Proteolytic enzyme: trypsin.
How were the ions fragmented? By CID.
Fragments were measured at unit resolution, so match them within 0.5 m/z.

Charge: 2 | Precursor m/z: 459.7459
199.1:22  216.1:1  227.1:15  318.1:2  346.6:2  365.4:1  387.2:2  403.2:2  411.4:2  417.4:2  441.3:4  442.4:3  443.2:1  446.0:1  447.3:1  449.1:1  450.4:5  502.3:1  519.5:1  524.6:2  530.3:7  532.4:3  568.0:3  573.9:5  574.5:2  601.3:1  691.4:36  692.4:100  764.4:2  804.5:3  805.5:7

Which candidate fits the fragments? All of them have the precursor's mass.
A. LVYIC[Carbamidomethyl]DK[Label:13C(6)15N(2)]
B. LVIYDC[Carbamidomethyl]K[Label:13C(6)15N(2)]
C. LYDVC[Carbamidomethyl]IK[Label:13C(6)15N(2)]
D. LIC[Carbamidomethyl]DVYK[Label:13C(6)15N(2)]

Answer: D

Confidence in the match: near certain
Fragment ions:
417.4	y3
532.4	y4
692.4	y5
805.5	y6
227.1	b2
502.3	b4
764.4	b6
199.1	a2